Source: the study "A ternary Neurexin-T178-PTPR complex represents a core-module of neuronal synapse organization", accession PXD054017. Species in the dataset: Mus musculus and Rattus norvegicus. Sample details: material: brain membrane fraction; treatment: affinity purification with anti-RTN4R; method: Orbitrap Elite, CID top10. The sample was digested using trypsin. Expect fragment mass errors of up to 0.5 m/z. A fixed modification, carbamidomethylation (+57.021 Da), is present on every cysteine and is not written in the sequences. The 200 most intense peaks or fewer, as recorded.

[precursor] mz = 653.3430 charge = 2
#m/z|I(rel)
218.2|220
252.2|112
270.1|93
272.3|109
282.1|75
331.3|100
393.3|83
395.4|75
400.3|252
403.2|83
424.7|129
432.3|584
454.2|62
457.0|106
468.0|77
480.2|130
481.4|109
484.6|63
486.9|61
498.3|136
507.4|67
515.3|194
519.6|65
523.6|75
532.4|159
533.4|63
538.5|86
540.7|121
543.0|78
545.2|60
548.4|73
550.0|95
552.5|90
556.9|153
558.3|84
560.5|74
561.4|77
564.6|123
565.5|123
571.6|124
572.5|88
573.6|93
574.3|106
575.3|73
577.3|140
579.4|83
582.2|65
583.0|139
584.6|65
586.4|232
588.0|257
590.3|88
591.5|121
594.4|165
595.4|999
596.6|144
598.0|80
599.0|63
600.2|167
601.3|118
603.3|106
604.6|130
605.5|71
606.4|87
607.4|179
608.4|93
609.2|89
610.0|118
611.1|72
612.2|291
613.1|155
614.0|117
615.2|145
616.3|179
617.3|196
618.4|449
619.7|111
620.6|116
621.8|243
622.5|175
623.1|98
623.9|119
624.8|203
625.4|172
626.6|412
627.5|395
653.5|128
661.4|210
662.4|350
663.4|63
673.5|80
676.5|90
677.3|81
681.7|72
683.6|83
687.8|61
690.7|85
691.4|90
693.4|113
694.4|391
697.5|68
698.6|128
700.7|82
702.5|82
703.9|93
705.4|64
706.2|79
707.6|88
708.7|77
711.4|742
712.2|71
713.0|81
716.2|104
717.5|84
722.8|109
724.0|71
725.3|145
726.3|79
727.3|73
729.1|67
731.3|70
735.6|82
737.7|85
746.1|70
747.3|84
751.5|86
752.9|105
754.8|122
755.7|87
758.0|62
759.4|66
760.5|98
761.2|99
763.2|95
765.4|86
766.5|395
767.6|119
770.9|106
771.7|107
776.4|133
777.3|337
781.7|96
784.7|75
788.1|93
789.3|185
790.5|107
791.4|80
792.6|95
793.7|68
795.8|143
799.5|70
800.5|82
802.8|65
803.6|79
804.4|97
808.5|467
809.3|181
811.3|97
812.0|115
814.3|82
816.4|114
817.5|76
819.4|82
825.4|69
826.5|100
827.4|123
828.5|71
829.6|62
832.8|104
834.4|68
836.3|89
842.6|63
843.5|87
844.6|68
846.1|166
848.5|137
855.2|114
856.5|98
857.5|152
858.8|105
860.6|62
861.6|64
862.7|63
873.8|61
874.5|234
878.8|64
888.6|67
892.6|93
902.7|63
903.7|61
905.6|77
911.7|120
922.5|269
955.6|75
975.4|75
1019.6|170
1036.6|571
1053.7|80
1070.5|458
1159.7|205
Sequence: (+27.99)-LQNNNVYTIAK
P(correct): 90%
PTMs: formylation on the N-terminus
Elemental formula: C57H92N16O19
Theoretical neutral mass: 1304.6725 Da
Precursor error: -0.8 ppm
Intensity explained: 25%
Order taken from the database: L1-Q2
Fragment ions: 218.2 = y(2), 331.3 = y(3), 432.3 = y(4), 595.4 = y(5), 694.4 = y(6), 808.5 = y(7), 922.5 = y(8), 1036.6 = y(9), 270.1 = b(2), 498.3 = b(4), 612.2 = b(5), 711.4 = b(6), 874.5 = b(7), 975.4 = b(8), 1159.7 = b(10), 252.2 = b(2)-H2O, 480.2 = b(4)-H2O, 693.4 = b(6)-H2O, 1070.5 = b(9)-H2O, 596.6 = y(5) iso1, 613.1 = b(5) iso1, 712.2 = b(6) iso1